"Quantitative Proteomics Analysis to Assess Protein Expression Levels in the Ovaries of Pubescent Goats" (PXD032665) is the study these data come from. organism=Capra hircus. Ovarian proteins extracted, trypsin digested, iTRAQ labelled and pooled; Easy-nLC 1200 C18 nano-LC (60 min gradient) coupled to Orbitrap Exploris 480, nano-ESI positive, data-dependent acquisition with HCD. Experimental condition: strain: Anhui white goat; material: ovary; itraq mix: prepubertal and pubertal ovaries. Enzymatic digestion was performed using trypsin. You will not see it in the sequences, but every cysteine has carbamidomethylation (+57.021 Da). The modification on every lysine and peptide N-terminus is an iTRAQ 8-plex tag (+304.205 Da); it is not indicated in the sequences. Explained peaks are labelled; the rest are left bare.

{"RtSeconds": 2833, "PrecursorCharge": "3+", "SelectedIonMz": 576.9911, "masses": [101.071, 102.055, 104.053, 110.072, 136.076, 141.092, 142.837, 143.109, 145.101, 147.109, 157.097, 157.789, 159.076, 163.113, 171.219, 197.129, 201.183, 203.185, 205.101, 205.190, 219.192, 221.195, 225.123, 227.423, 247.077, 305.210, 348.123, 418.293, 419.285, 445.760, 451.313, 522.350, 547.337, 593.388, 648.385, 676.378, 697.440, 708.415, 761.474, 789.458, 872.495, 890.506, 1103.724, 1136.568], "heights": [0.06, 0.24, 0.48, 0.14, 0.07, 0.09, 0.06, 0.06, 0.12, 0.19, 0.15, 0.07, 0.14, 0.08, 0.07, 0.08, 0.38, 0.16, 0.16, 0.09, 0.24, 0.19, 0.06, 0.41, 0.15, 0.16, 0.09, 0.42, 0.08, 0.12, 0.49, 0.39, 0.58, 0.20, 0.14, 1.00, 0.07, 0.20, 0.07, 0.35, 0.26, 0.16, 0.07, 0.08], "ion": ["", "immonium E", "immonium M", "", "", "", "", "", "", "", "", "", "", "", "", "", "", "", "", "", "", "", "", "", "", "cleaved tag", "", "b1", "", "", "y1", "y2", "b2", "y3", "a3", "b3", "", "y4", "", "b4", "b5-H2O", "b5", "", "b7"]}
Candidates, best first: {"LEELTMDAAK": "confident"}
Modified residues: only the fixed ones
Precursor error: -4.3 ppm
Share of listed intensity explained: 58%
Bonds covered: 9 of 9
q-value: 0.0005
Order not fixed by the main ion series: none